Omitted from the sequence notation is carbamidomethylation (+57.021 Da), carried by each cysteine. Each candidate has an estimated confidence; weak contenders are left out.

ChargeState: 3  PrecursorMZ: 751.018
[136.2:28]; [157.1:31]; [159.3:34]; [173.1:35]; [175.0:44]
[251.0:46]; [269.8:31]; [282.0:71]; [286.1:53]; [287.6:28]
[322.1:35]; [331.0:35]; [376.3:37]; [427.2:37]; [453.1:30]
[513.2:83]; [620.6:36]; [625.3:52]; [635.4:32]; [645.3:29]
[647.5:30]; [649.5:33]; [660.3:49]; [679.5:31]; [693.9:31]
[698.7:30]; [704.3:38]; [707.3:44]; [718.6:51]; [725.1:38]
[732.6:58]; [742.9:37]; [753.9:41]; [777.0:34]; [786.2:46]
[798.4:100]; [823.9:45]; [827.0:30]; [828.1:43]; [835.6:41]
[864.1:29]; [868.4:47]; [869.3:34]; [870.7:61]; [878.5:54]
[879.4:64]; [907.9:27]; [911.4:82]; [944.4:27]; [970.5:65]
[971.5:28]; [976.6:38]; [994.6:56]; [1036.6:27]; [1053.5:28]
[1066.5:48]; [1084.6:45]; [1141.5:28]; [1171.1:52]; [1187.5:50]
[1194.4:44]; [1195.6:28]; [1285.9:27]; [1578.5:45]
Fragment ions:
175.0 → y1
376.3 → y3
513.2 → y4
660.3 → y5
911.4 → y7
1187.5 → y9
693.9 → y11^2+
786.2 → y13^2+
976.6 → y16^2+
157.1 → y1-H2O
645.3 → y16-H2O^3+
159.3 → a2
136.2 → imm Y
Candidate: VSIMSYALQAEM[Oxidation]NHFHSNR
Certainty: strong
Modified residues: oxidation on M12; Calculated mass: 2250.0310 Da; Matched intensity: 22%; Backbone bonds with an ion: 9 of 18; Precursor neutral mass: 2250.032 Da

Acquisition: Species: Homo sapiens. Experimental condition: material: red blood cells; treatment: immunoprecipitation with anti-Era plasma. Cleavage enzyme: trypsin. How were the spectra acquired? On Orbitrap Fusion, using HCD. Fragment tolerance: 0.5 m/z.